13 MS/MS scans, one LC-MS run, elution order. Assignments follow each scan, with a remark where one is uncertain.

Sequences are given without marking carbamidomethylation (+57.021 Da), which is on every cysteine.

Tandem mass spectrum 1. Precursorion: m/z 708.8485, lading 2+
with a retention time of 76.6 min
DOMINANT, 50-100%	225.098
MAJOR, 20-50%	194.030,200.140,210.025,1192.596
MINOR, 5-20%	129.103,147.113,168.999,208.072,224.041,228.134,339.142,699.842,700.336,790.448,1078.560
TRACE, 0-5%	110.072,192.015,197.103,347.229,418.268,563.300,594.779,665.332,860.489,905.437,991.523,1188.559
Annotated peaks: 225.098 b2 | 1192.596 y11 | 147.113 y1 | 1078.560 y10 | 129.103 y1-H2O | 700.336 prec-NH3^2 | 339.142 b3 | 699.842 prec-H2O^2 | 197.103 a2 | 347.229 y3 | 110.072 immonium H | 860.489 y8 | 991.523 y9 | 665.332 y12^2 | 418.268 y4
Likeliest peptide: SHNSMNSLQASLK [confident]
Chemical formula: C57H97N19O21S
Precursor neutral mass: 1415.682 Da

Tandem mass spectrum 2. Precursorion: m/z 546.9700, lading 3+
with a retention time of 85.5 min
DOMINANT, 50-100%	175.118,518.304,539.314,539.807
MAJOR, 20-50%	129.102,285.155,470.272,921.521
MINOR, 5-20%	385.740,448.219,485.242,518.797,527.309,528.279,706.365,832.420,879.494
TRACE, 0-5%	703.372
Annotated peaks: 175.118 y1 | 528.279 y4-NH3 | 706.365 y12^2 | 832.420 y7 | 485.242 y8^2 | 703.372 y6
Likeliest peptide: KVMVVLHETGQLER [fairly confident]
Chemical formula: C71H123N21O21S
Precursor neutral mass: 1637.888 Da

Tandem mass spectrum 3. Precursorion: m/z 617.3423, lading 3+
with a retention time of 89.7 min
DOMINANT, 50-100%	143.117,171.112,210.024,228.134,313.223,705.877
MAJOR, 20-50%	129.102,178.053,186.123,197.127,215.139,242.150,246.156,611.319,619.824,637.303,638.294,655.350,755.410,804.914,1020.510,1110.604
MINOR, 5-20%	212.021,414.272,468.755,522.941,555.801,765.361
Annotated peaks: 143.117 a2 | 171.112 b2 | 228.134 b3 | 705.877 y15^2 | 246.156 y2 | 755.410 y16^2 | 242.150 internal AGI | 1110.604 y12 | 655.350 y14^2 | 611.319 y13-NH3^2 | 619.824 y13^2 | 555.801 y12^2
Likeliest peptide: VAGIVTAQGGATAHSAIVAR [fairly confident]
Chemical formula: C79H136N26O25
Precursor neutral mass: 1849.005 Da

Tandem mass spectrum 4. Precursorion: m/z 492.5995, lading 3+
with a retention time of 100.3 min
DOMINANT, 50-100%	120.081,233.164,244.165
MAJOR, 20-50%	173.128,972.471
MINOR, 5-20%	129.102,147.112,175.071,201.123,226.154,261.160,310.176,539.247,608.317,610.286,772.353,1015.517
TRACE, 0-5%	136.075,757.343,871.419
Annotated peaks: 120.081 immonium F | 244.165 y2 | 233.164 a2 | 173.128 internal TV-CO | 129.102 y1-H2O | 147.112 y1 | 608.317 y11^2 | 1015.517 y9 | 226.154 y2-H2O | 261.160 b2 | 201.123 internal TV
Likeliest peptide: FITVANVESRDPK [fairly confident]
Chemical formula: C65H106N18O21
Precursor neutral mass: 1474.777 Da

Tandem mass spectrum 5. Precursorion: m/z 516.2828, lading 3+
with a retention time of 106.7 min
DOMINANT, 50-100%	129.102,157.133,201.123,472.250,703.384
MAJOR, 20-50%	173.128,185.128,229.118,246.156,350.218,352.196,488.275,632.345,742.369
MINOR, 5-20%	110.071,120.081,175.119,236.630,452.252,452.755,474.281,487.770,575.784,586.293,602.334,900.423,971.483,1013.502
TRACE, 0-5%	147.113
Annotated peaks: 157.133 a2 | 472.250 y4 | 185.128 b2 | 246.156 y2 | 350.218 internal LVH | 236.630 y4^2 | 575.784 y10^2 | 110.071 immonium H | 900.423 y8 | 1013.502 y9 | 175.119 y1 | 586.293 y5
Likeliest peptide: ALLVHLEGQNPEAR [confident]
Chemical formula: C67H111N21O21
Precursor neutral mass: 1545.827 Da

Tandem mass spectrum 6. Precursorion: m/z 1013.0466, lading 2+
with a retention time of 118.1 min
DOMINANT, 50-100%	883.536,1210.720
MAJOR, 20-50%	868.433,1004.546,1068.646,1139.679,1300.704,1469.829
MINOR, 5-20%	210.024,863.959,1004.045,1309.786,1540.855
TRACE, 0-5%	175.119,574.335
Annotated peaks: 883.536 y9 | 1210.720 y13 | 1068.646 y11 | 1469.829 y15 | 1139.679 y12 | 1004.546 prec-NH3^2 | 1309.786 y14 | 1004.045 prec-H2O^2 | 1540.855 y16 | 574.335 y6 | 175.119 y1
Likeliest peptide: EAVNAACVAAGKPLVSGAAIR [fairly confident]
Chemical formula: C86H149N27O27S
Precursor neutral mass: 2024.079 Da

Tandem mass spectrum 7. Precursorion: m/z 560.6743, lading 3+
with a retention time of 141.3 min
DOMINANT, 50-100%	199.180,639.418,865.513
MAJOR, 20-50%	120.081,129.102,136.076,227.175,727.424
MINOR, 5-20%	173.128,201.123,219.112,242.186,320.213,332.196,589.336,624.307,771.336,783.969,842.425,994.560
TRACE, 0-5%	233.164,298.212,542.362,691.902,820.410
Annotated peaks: 199.180 a2 | 865.513 y8 | 639.418 y6 | 129.102 y1-H2O | 227.175 b2 | 727.424 y13^2 | 120.081 immonium F | 219.112 internal AF | 994.560 y9 | 320.213 y6^2 | 242.186 y2-H2O | 783.969 y14^2 | 332.196 internal LAF | 691.902 y12^2 | 298.212 b3 | 542.362 y5
Likeliest peptide: LLAFLKEPEPPKGLK [confident]
Chemical formula: C81H134N18O20
Precursor neutral mass: 1679.001 Da

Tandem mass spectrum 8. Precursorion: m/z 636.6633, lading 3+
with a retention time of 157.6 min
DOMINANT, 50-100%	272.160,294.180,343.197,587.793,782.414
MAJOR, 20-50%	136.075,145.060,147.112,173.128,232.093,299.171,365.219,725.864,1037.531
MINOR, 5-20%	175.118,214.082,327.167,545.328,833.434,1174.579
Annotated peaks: 782.414 y14^2 | 587.793 y11^2 | 1037.531 y10 | 725.864 y13^2 | 232.093 b3 | 145.060 b2 | 147.112 y1 | 136.075 immonium Y | 545.328 y5 | 1174.579 y11 | 214.082 b3-H2O | 833.434 y8 | 327.167 b4-H2O
Likeliest peptide: SGSILYIHGFNSSPLSTK [fairly confident]
Chemical formula: C86H134N22O27
Precursor neutral mass: 1906.968 Da

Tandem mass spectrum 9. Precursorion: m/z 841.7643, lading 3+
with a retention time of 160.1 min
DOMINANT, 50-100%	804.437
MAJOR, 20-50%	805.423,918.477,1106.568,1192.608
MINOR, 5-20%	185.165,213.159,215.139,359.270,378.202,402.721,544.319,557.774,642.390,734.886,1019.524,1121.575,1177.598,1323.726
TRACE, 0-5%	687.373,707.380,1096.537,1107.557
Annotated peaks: 804.437 y7 | 918.477 y8 | 1106.568 y10 | 402.721 y7^2 | 213.159 b2 | 185.165 a2 | 544.319 y5 | 1019.524 y9 | 1177.598 y11 | 215.139 internal LT | 707.380 y6
Likeliest peptide: IVEGYGLTETSPVASTNPYGQLAR [fairly confident]
Chemical formula: C111H175N29O38
Precursor neutral mass: 2522.271 Da

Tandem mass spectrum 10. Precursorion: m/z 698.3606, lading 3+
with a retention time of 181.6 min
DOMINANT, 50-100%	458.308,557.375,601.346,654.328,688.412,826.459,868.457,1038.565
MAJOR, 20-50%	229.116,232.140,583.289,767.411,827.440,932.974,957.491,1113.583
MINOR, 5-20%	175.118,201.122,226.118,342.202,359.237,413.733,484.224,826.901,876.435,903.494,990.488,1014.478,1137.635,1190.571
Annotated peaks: 557.375 y5 | 688.412 y6 | 458.308 y4 | 229.116 b2 | 932.974 y16^2 | 342.202 b3 | 359.237 y3 | 826.901 y14^2 | 876.435 y15^2 | 175.118 y1 | 201.122 a2 | 1190.571 b10 | 903.494 y8 | 990.488 y17^2
Likeliest peptide: LDLVSRDEFDSQMVVLAR [confident]
Chemical formula: C90H149N25O30S
Precursor neutral mass: 2092.060 Da

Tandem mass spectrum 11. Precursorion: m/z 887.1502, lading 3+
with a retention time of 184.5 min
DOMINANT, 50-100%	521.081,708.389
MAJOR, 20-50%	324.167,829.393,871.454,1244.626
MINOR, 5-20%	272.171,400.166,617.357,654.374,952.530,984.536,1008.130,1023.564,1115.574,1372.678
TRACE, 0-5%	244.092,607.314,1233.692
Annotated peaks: 952.530 y9 | 1023.564 y10 | 654.374 y6 | 617.357 y12^2 | 1233.692 y12
Likeliest peptide: IGKVSELEVAVADDPLAGQLGIAHTR [tentative]
Precursor neutral mass: 2658.429 Da
Looks chimeric with: GGPGMQEMLYPTSYLK (2+), giving 400.166 b5 | 708.389 y6 | 871.454 y7 | 984.536 y8 | 1115.574 y9 | 1244.626 y10 | 1372.678 y11

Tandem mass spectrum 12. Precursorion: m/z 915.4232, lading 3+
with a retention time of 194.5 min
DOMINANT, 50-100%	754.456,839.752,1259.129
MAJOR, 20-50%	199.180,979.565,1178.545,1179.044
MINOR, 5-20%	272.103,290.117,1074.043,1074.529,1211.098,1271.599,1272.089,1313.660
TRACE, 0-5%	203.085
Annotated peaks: 754.456 y8 | 1179.044 y21^2 13C | 979.565 y10 | 1178.545 y21^2 | 1313.660 y13 | 272.103 b3-H2O | 290.117 b3 | 1271.599 y23^2 | 203.085 b2
Likeliest peptide: AMSVGDEFFFYHSSCPQPGIAGIAR [fairly confident]
Chemical formula: C123H178N32O36S2
Precursor neutral mass: 2743.248 Da

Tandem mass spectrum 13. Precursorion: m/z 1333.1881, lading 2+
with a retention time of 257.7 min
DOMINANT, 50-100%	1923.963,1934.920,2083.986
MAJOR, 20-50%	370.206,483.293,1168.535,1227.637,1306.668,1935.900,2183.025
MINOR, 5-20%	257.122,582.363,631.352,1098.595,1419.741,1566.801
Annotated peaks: 1923.963 y17 | 2083.986 y18 | 483.293 b5 | 1306.668 y12 | 370.206 b4 | 2183.025 y19 | 257.122 b3 | 1566.801 y14 | 1419.741 y13 | 582.363 b6
Likeliest peptide: GAQLLVCPEMFLSGYNIGLAQVER [fairly confident]
Chemical formula: C118H189N31O35S2
Precursor neutral mass: 2664.362 Da

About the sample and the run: Taxonomy: Pseudomonas putida KT2440. Recorded for this sample: strain: PaW85 (KT2440 isogenic); material: whole cells; genotype: wild type; medium: M9 glucose + casamino acids; time: mid-log phase. Protein cleavage by trypsin. What were the spectra measured on? LTQ Orbitrap XL.